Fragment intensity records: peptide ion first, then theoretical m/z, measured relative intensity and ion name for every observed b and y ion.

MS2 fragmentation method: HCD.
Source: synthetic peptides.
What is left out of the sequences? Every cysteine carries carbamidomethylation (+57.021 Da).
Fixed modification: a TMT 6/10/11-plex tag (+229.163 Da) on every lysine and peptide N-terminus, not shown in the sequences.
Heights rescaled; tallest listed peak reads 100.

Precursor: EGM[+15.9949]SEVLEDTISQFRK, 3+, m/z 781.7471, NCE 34
359.213	17	b1
376.276	17	y1
554.837	100	y7 2+
612.351	17	y8 2+
782.948	33	y11 2+
847.470	17	y12 2+
890.986	8	y13 2+

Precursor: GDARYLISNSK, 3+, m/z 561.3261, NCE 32
315.182	14	b4 2+
376.276	17	y1
402.219	70	b2
453.256	5	b6 2+
463.308	12	y2
473.256	2	b3
509.798	5	b7 2+
553.314	3	b8 2+
577.351	13	y3
610.335	3	b9 2+
640.880	100	y9 2+
653.851	4	b10 2+
664.383	39	y4
698.393	2	y10 2+
777.467	13	y5
890.551	5	y6
1053.614	5	y7

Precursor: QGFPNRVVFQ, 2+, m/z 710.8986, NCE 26
147.076	24	y1
294.145	37	y2
358.229	47	b1
415.250	13	b2
465.261	23	b6 2+
492.282	9	y4
514.796	13	b7 2+
562.319	62	b3
564.330	68	b8 2+
637.864	100	b9 2+
859.478	52	y7
1006.547	12	y8
1063.568	48	y9
1127.652	18	b8
1274.721	7	b9

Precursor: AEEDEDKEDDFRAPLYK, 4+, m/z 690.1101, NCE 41
301.207	18	b1
375.242	4	y4 2+
376.276	28	y1
410.760	1	y5 2+
430.250	14	b2
488.811	3	y6 2+
539.339	36	y2
559.292	9	b3
562.345	100	y7 2+
614.017	5	y11 3+
619.858	13	y8 2+
638.327	6	b7 2+
646.642	5	b12 3+
652.423	13	y3
674.319	31	b4
677.372	4	y9 2+
695.374	3	y13 3+
702.848	5	b8 2+
741.893	2	y10 2+
749.476	39	y4
760.362	17	b9 2+
803.362	6	b5
817.875	48	b10 2+
820.513	16	y5
918.389	24	b6
1123.682	2	y7

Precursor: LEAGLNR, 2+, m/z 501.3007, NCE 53
175.119	85	y1
289.162	11	y2
343.254	54	b1
402.246	3	y3
459.267	6	y4
472.297	100	b2
530.305	23	y5
543.334	53	b3
600.355	61	b4
659.347	4	y6
713.440	2	b5

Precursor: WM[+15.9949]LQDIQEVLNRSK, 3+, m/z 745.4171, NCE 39
310.208	5	y3 2+
367.230	6	y4 2+
376.276	44	y1
416.250	47	b1
423.772	7	y5 2+
463.308	36	y2
473.306	56	y6 2+
537.827	5	y7 2+
563.285	14	b2
601.856	10	y8 2+
619.409	4	y3
658.398	100	y9 2+
676.369	8	b3
715.912	14	y10 2+
733.452	8	y4
779.941	18	y11 2+
804.428	4	b4
836.483	22	y12 2+
846.536	9	y5
910.001	4	y13 2+
919.455	17	b5
945.604	7	y6
1032.539	9	b6
1074.647	7	y7
1202.705	10	y8
1315.790	5	y9
1430.816	3	y10

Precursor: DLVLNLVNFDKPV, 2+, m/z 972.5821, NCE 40
215.139	7	y2
345.197	93	b1
458.281	100	b2
557.350	85	b3
572.397	47	y3
670.434	40	b4
687.424	8	y4
784.477	52	b5
834.492	6	y5
865.516	4	b11 2+
897.561	25	b6
948.535	10	y6
996.629	11	b7
1047.604	5	y7
1110.672	4	b8
1160.688	2	y8
1257.740	2	b9
1274.731	2	y9
1372.767	4	b10
1387.815	2	y10

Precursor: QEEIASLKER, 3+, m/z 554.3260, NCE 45
175.119	80	y1
304.162	8	y2
331.213	2	y3 2+
358.229	40	b1
387.755	3	y4 2+
431.271	5	y5 2+
466.790	5	y6 2+
487.271	58	b2
523.332	10	y7 2+
587.853	6	y8 2+
616.314	100	b3
652.375	8	y9 2+
661.419	5	y3
679.408	4	b8 2+
729.398	30	b4
743.930	10	b9 2+
774.503	4	y4
800.435	20	b5
861.536	12	y5
887.467	13	b6
932.573	19	y6
1045.657	9	y7
1174.699	6	y8
1303.742	9	y9

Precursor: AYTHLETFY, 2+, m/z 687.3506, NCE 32
182.081	3	y1
301.207	3	b1
329.150	10	y2
351.692	100	b4 2+
408.234	33	b5 2+
430.197	1	y3
464.271	9	b2
472.756	72	b6 2+
523.279	32	b7 2+
565.318	36	b3
596.814	3	b8 2+
702.377	39	b4
815.461	7	b5
944.504	6	b6